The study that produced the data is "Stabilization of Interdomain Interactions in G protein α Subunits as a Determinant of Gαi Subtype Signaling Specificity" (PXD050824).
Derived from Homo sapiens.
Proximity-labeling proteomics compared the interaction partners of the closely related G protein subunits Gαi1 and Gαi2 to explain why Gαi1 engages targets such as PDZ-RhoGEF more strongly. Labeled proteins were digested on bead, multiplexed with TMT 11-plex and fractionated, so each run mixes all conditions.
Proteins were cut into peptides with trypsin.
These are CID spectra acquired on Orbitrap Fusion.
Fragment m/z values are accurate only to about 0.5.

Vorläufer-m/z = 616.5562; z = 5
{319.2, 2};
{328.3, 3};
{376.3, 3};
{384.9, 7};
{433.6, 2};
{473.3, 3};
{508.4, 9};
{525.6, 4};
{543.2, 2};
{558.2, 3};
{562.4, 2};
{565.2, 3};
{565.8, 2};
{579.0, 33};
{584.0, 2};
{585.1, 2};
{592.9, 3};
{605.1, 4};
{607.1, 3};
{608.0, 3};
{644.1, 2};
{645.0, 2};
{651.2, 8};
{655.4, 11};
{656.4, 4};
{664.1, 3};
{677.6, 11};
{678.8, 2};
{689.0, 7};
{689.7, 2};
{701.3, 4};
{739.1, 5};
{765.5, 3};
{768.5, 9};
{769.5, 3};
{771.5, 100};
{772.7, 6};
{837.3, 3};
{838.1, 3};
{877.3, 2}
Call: (tmt)-APVSALPLAPNHLGGGAVVLGAESHASK(tmt) - 90%
Modified residues: a TMT 6/10/11-plex tag on the N-terminus and a TMT 6/10/11-plex tag on K28
Chemical formula: C132[13C]8H230N36[15N]2O39
Error: +1.8 ppm
Intensity explained: 52%
Backbone bonds with an ion: 5 of 27
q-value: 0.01
Source protein: Syntaxin-5 (STX5, Q13190)
Taxon: Homo sapiens
Residues the ladder does not order: A1-A5, P7-A9, P10-L20, G21-S27
Ions assigned: {"376.3": "y1", "508.4": "y8++", "677.6": "y19+++", "771.5": "y22+++", "655.4": "b5", "768.5": "b6", "656.4": "b5 13C", "769.5": "b6 13C"}